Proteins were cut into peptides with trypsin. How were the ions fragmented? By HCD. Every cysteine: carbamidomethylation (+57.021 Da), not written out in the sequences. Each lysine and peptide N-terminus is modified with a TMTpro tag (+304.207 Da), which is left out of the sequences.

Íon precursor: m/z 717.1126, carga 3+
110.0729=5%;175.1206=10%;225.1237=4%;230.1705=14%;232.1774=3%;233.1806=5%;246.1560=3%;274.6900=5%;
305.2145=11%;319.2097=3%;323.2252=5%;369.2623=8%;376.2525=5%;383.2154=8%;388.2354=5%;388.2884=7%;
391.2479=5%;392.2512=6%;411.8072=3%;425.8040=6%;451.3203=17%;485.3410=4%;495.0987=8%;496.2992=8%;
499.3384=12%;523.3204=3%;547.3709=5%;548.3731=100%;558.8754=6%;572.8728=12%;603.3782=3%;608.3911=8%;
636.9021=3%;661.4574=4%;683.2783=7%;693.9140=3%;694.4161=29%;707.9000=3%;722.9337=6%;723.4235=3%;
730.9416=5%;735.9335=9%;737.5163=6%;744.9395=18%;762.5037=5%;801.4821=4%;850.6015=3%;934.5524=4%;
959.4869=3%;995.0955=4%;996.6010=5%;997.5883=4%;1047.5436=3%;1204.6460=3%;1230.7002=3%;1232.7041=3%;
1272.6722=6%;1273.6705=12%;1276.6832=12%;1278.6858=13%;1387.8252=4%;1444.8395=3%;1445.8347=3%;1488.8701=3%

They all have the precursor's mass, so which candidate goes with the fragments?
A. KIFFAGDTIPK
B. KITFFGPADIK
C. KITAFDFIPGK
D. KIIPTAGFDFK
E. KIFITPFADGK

A (KIFFAGDTIPK). Totals of matched b and y ions: 19 for A, 5 for B, 5 for C, 5 for D and 7 for E.

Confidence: 0.99
Interpreted peaks:
274.6900,y2^2
305.2145,intact tag
369.2623,b1^2
425.8040,b2^2
451.3203,y1
499.3384,b3^2
548.3731,y2
572.8728,b4^2
608.3911,b5^2
636.9021,b6^2
661.4574,y3
694.4161,b7^2
735.9335,b8-18^2
737.5163,b1
744.9395,b8^2
762.5037,y4
801.4821,b9^2
850.6015,b2
934.5524,y6
1387.8252,b7
1488.8701,b8